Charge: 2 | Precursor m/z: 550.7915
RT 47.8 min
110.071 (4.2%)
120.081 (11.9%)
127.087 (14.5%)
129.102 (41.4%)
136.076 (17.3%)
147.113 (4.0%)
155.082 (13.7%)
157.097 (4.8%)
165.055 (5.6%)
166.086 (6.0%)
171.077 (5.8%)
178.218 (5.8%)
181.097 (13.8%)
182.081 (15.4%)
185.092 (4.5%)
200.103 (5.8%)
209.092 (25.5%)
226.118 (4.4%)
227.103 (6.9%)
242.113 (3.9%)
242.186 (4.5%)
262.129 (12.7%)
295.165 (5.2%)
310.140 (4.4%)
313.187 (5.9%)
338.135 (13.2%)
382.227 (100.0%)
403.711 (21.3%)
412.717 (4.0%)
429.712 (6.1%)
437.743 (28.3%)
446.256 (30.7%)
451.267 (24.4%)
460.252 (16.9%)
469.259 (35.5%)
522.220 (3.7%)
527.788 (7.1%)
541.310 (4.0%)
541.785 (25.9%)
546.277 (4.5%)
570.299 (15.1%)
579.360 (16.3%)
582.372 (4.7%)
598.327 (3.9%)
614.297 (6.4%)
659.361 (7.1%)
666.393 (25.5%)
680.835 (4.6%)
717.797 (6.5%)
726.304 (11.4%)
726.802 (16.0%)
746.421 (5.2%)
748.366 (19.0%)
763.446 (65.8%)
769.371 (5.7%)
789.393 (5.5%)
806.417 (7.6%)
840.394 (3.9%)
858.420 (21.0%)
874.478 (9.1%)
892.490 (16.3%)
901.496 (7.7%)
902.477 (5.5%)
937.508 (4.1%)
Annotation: 136.076: imm(Y), 157.097: int PS-CO, 181.097: a2, 182.081: y1, 185.092: int PS, 209.092: b2, 227.103: int PE, 295.165: y2, 310.140: a3, 313.187: int PSK, 338.135: b3, 382.227: y6++, 403.711: b7++, 437.743: y7-H2O++, 451.267: y3, 460.252: b8++, 522.220: b5, 541.785: p-H2O++, 579.360: y4, 582.372: int PSKRL, 666.393: y5, 746.421: y6-NH3, 763.446: y6, 789.393: b7-NH3, 806.417: b7, 874.478: y7-H2O, 892.490: y7, 901.496: b8-H2O, 902.477: b8-NH3
Peptide candidates:
  [Gln->pyro-Glu]-QPEPSKRLY	99%
Chemical formula: C50H77N13O15 | Theoretical neutral mass: 1099.5662 Da | Source protein: Complement factor D (CFD, P00746) | Residues: 87-95 | Taxon: Homo sapiens

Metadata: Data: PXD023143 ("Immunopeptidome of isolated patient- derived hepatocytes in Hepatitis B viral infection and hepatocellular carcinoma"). Sample from Homo sapiens. Recorded for this sample: extract: HLA-I bound peptides (immunoprecipitation). Enzyme: none (no digestion step). Recorded with HCD fragmentation (instrument: Orbitrap Fusion Lumos).